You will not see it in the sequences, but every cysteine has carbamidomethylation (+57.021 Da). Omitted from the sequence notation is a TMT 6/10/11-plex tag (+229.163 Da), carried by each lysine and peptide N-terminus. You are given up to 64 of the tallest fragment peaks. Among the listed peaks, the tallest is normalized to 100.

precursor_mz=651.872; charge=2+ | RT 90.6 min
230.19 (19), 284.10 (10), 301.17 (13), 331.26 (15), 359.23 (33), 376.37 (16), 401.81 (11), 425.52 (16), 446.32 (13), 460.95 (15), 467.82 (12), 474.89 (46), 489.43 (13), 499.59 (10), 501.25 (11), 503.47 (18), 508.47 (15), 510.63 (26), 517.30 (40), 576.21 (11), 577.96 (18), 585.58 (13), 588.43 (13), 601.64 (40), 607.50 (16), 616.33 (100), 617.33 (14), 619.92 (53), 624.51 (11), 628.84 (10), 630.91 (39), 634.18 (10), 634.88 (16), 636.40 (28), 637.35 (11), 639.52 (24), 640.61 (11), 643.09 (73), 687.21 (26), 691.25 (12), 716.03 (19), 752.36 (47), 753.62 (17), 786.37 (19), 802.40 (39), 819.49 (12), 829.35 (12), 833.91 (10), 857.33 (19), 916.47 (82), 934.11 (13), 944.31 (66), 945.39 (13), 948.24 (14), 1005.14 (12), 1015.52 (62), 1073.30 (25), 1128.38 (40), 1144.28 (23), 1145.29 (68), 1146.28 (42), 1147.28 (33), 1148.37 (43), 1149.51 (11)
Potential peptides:
#1 ESAVWNVLR - firm
Chemical formula: C56[13C]4H96N15[15N]O16
Monoisotopic mass: 1301.7295 Da
Explained intensity: 36%
Cleavages seen: 7 of 8
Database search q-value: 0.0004
Taxon: Homo sapiens
Order not fixed by the main ion series: L8-R9
Fragment annotation:
230.19 19 ?
284.10 10 ?
301.17 13 ?
331.26 15 a1
359.23 33 b1
376.37 16 ?
401.81 11 ?
425.52 16 ?
446.32 13 b2
460.95 15 ?
467.82 12 ?
474.89 46 ?
489.43 13 ?
499.59 10 ?
501.25 11 y4
503.47 18 ?
508.47 15 ?
510.63 26 ?
517.30 40 b3
576.21 11 ?
577.96 18 ?
585.58 13 ?
588.43 13 ?
601.64 40 ?
607.50 16 ?
616.33 100 b4
617.33 14 b4 M+1
619.92 53 ?
624.51 11 ?
628.84 10 ?
630.91 39 ?
634.18 10 ?
634.88 16 ?
636.40 28 ?
637.35 11 ?
639.52 24 ?
640.61 11 ?
643.09 73 precursor-H2O 2+
687.21 26 ?
691.25 12 ?
716.03 19 ?
752.36 47 ?
753.62 17 ?
786.37 19 y6
802.40 39 b5
819.49 12 ?
829.35 12 ?
833.91 10 ?
857.33 19 y7
916.47 82 b6
934.11 13 ?
944.31 66 y8
945.39 13 y8 M+1
948.24 14 ?
1005.14 12 ?
1015.52 62 b7
1073.30 25 ?
1128.38 40 ?
1144.28 23 ?
1145.29 68 ?
1146.28 42 ?
1147.28 33 ?
1148.37 43 ?
1149.51 11 ?

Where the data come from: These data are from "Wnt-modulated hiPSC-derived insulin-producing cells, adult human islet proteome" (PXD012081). The sample comes from Homo sapiens. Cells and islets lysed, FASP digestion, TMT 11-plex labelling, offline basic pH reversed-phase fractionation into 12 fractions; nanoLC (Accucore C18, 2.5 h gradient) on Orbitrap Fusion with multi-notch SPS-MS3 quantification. Sample conditions: run type: fraction series; material: hiPSC-derived pancreatic endocrine cells and adult pancreatic islets (mixed in TMT pool); extract: basic pH reversed-phase peptide fraction. Digestion of the proteins employed trypsin. Instrument = Orbitrap Fusion; fragmentation = CID. Fragment tolerance: 0.5 m/z.